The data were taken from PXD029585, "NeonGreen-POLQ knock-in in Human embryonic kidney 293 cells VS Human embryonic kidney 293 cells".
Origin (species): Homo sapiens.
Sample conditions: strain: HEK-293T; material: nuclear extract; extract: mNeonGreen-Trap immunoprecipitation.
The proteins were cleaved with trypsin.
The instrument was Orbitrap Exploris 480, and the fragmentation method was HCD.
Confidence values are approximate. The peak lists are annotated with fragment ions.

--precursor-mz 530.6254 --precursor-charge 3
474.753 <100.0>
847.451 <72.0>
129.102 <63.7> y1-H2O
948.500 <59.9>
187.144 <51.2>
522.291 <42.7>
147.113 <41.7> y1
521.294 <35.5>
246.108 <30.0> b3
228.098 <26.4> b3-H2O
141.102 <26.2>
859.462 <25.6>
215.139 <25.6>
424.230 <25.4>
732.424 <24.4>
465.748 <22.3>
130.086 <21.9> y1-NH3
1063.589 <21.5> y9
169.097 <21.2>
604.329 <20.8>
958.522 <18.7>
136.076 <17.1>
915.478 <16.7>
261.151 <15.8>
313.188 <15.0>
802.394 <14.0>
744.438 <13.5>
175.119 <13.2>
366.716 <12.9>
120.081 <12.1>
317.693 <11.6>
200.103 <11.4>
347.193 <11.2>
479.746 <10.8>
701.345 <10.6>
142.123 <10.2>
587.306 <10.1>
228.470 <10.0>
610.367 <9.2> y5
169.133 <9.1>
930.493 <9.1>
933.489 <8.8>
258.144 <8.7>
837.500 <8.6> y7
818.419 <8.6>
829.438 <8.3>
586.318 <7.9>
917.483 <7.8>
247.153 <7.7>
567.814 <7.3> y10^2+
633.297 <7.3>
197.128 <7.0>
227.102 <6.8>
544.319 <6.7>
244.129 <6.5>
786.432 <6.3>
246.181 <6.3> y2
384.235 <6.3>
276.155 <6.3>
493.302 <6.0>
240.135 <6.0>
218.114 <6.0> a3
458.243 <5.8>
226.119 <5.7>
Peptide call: SGTLPAPENIHNIVK - 0.99
Molecular formula: C70H116N20O22; Calculated mass: 1588.8573 Da; Error: -1.8 ppm; Intensity explained: 21%; Bond coverage: 7 of 14; From protein: Phosphatidylinositol N-acetylglucosaminyltransferase subunit A (PIGA, P37287); Protein positions: 368-382; Order not shown by the fragments: S1-T3, L4-P5, P7-E8, N9-I10, H11-I13
Probable second peptide in the scan: RLNHLVDSLQQLR/3 at m/z 531.31, with 175.119: y1, 384.235: b3, 521.294: b4, 544.319: y4, 744.438: y6, 859.462: y7